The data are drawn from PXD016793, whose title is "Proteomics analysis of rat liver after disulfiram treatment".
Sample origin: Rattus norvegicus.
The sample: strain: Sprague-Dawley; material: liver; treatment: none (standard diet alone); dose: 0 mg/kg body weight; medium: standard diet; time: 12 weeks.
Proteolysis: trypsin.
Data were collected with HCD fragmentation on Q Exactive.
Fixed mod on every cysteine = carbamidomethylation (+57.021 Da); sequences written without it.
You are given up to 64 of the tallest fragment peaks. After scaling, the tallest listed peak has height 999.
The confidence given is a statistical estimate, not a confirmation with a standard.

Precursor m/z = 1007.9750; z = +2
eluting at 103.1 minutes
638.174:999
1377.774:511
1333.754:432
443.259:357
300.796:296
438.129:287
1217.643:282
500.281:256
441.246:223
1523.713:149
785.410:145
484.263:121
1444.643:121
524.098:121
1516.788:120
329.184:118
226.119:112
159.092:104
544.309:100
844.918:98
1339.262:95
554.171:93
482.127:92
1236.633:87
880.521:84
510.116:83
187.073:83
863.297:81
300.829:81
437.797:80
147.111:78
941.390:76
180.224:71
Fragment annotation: 147.11 y1, 226.12 internal PGA, 329.18 y3-NH3, 443.26 y4, 510.12 b5, 544.31 y5, 638.17 b6, 1377.77 y14
Interpretation: VNAGDQPGADLGPLITPQAK plus an iron(III) ion in place of three protons (+52.911 Da), site not determined (0.40)
Measured neutral mass: 2013.935 Da